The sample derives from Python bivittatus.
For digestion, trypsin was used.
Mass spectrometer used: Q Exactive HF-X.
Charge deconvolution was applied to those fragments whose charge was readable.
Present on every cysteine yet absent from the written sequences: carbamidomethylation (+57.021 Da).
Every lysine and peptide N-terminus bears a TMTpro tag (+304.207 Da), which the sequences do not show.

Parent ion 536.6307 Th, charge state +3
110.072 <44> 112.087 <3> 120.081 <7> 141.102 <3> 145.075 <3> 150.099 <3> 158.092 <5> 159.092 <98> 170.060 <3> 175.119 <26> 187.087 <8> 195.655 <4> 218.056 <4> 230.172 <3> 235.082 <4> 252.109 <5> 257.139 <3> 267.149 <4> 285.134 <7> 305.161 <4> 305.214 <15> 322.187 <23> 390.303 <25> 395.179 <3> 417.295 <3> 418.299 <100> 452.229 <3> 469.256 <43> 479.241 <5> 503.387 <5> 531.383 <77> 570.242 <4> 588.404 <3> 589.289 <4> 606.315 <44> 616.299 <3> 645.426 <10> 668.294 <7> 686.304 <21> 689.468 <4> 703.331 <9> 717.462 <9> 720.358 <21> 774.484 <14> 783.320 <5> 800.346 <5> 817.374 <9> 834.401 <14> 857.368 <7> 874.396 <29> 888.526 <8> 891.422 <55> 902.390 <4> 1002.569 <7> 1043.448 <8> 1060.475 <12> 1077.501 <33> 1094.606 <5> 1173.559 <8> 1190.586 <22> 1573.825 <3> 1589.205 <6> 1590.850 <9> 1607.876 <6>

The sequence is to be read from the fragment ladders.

Neutral precursor mass: 1606.870 Da, from m/z 536.6307 at charge 3+.

For the y series, read from the C-terminus and start from water plus a proton (19.018):
y1 175.119: +156.101 = R
y2 322.187: +147.068 = F
y3 469.256: +147.069 = F
y4 606.315: +137.059 = H
y5 720.358: +114.043 = N
y6 834.401: +114.043 = N
y7 891.422: +57.021 = G
y8 1077.501: +186.079 = W
y9 1190.586: +113.085 = L/I
The gap from the last y ion to the whole peptide (MH+) is 417.29, which corresponds to L/I with the terminal +304.21

Reading from the N-terminal end, the b series starts at a proton (1.007):
b1 418.299: +417.292 = L/I with the terminal +304.21
b2 531.383: +113.084 = L/I
b3 717.462: +186.079 = W
b4 774.484: +57.022 = G
b5 888.526: +114.042 = N
b6 1002.569: +114.043 = N

matched_peptide = ILWGNNHFFR; calculated_mass = 1606.869 Da. The mass differences alone cannot distinguish L from I.

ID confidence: near certain, 99%
Peak annotations: 110.072 is H immonium | 112.087 is R-NH3 immonium | 120.081 is F immonium | 158.092 is y1-NH3+ | 159.092 is W immonium | 175.119 is y1+ | 252.109 is internal-NH | 257.139 is internal-HF-CO | 285.134 is internal-HF | 305.161 is y2-NH3+ | 305.214 is cleaved tag | 322.187 is y2+ | 390.303 is a1+ | 418.299 is b1+ | 452.229 is y3-NH3+ | 469.256 is y3+ | 503.387 is a2+ | 531.383 is b2+ | 589.289 is y4-NH3+ | 606.315 is y4+ | 689.468 is a3+ | 703.331 is y5-NH3+ | 717.462 is b3+ | 720.358 is y5+ | 774.484 is b4+ | 817.374 is y6-NH3+ | 834.401 is y6+ | 874.396 is y7-NH3+ | 888.526 is b5+ | 891.422 is y7+ | 1002.569 is b6+ | 1060.475 is y8-NH3+ | 1077.501 is y8+ | 1173.559 is y9-NH3+ | 1190.586 is y9+ | 1607.876 is precursor+